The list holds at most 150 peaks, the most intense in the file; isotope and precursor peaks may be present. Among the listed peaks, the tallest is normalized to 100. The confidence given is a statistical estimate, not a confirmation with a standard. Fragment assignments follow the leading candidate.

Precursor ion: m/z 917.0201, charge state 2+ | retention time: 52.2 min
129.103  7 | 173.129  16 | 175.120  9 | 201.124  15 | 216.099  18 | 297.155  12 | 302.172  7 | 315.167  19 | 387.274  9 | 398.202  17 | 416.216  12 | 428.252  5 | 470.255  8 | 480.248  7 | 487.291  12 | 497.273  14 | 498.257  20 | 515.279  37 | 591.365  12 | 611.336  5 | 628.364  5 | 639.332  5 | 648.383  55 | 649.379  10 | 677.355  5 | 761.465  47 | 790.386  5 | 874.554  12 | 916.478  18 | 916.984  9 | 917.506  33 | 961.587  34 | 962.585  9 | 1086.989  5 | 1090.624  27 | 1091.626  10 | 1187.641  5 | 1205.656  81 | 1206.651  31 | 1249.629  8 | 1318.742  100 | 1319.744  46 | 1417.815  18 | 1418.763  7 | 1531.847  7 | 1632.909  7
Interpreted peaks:
ion	m/z
y1 +R	175.120
y3 +VL	387.274
y5 +GF	591.365
y6 +G	648.383
y7 +I	761.465
y8 +I	874.554
y9 +S	961.587
y10 +E	1090.624
y11 +D	1205.656
y12 +I	1318.742
y13 +V	1417.815
y14 +N	1531.847
y15 +T	1632.909
b2 +SI	201.124
b3 +T	302.172
b4 +N	416.216
b5 +V	515.279
b6 +I	628.364
y11-H2O	1187.641
b4-H2O	398.202
b5-H2O	497.273
b5-NH3	498.257
b6-NH3	611.336
a2	173.129
a5	487.291
internal-TN	216.099
internal-TNV-H2O	297.155
internal-TNV	315.167
internal-ITNV	428.252
y9 M+1	962.585
y10 M+1	1091.626
y11 M+1	1206.651
y12 M+1	1319.744
Putative peptide: SITNVIDESIIGGFVLR
Probability: 90%
Elemental formula: C82H137N21O26 | Explained intensity: 85% | Cleavages seen: 13 of 16 | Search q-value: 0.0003 | Species: Cellulophaga lytica | Neutral mass: 1832.026 Da | Stretches of unproven order: S1-I2, G13-F14, V15-L16

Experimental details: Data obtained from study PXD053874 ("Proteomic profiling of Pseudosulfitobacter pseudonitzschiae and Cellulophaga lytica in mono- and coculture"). The study's record names Cellulophaga lytica and Pseudosulfitobacter pseudonitzschiae. Recorded for this sample: material: cells from agar colonies; medium: RMAR agar (1.2% agar). Proteins were proteolysed with trypsin. MS/MS on Orbitrap Exploris 480, fragmentation by HCD.